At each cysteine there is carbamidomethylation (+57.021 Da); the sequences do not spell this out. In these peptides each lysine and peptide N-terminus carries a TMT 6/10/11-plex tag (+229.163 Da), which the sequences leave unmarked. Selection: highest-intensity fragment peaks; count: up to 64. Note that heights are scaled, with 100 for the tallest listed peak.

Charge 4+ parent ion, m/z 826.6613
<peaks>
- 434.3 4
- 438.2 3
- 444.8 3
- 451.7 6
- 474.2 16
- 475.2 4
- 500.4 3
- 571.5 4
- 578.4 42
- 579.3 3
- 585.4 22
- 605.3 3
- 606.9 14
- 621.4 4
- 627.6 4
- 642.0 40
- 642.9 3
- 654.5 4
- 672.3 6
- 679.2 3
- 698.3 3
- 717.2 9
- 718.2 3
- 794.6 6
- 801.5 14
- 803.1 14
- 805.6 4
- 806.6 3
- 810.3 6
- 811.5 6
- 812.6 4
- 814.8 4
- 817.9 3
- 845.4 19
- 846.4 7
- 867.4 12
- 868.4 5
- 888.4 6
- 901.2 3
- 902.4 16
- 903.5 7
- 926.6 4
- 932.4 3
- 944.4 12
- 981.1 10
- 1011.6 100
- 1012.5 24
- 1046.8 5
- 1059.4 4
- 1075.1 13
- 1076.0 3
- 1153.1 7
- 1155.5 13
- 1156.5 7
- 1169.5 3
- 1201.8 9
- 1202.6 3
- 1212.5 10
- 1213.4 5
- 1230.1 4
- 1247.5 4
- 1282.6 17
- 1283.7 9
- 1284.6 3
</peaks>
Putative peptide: GFP[+15.9949]GIQGPP[+15.9949]GLP[+15.9949]GPP[+15.9949]GAAVMGPP[+15.9949]GPP[+15.9949]GFP[+15.9949]GER (confidence 0.35)
Neutral mass: 3302.616 Da
Fragment ions:
434.3 → b2
474.2 → y4
475.2 → y4 M+1
578.4 → y11++
585.4 → b10++
606.9 → y12++
642.0 → b11++
717.2 → b5
718.2 → b5 M+1
845.4 → b6
846.4 → b6 M+1
888.4 → y8
902.4 → b7
903.5 → b7 M+1
926.6 → y19++
981.1 → b19++
1011.6 → y21++
1075.1 → b21++
1153.1 → y24++
1155.5 → y11
1156.5 → y11 M+1
1169.5 → b10
1201.8 → y25++
1212.5 → y12
1213.4 → y12 M+1
1230.1 → y26++
1282.6 → b11
1283.7 → b11 M+1

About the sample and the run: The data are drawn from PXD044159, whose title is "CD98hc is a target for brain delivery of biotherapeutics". Biological source: Homo sapiens. The study engineers an Fc-based transport vehicle binding CD98hc (SLC3A2) to carry antibodies across the blood-brain barrier, and characterises its kinetics and biodistribution in knock-in mice and cynomolgus monkeys. These runs are TMT-multiplexed proteomics of isolated brain vessels (capillaries), likely used to profile membrane transporter targets such as CD98hc at the blood-brain barrier. The runs are two TMT sets, each split into 8 high-pH fractions. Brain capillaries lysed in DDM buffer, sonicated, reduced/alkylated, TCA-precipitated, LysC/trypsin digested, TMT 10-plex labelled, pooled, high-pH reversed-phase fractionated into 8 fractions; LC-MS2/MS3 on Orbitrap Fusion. The proteins had been digested by trypsin. The instrument in this experiment was Orbitrap Fusion; ions were fragmented by CID. Fragment tolerance: 0.5 m/z.